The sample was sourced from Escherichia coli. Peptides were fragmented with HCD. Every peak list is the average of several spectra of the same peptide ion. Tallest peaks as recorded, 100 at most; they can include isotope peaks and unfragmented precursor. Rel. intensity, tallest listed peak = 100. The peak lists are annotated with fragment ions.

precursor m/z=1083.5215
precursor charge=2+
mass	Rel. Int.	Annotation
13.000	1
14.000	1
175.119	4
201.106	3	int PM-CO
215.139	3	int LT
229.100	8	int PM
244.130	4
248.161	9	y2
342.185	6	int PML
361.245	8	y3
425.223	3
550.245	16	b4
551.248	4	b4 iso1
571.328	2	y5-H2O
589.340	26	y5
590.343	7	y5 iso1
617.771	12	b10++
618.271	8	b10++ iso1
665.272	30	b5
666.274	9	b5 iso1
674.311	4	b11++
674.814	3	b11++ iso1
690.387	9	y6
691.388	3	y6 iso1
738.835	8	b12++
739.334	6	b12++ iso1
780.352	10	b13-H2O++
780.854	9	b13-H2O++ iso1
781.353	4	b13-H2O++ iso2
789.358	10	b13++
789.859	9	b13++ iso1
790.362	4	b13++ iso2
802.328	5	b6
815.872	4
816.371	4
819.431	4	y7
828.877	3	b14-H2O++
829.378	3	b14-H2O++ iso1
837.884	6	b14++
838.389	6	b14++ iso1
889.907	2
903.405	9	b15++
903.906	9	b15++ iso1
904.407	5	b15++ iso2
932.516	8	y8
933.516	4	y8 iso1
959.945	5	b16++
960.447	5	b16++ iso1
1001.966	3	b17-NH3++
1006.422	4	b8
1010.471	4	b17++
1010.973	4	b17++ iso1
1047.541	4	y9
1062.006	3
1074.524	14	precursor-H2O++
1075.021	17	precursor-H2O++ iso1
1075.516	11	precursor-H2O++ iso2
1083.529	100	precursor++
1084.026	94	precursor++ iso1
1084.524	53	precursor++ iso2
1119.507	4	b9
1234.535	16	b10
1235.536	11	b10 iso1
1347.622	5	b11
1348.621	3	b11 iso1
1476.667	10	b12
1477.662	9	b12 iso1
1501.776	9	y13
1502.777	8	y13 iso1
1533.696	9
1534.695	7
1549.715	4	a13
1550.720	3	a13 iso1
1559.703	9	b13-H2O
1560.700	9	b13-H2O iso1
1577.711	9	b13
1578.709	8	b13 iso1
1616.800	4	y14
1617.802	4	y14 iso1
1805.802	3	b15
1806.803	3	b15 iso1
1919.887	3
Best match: RFMDDHGFLDIETPMLTK
Confidence: 0.99
Modifications: none
Molecular formula: C96H148N24O29S2
Calculated mass: 2165.0285 Da
Bonds covered: 13 of 17
Protein match: Aspartate--tRNA ligase (aspS, P21889)
Residues: 150-167
Residues whose order the peaks leave open: R1-D4, G7-F8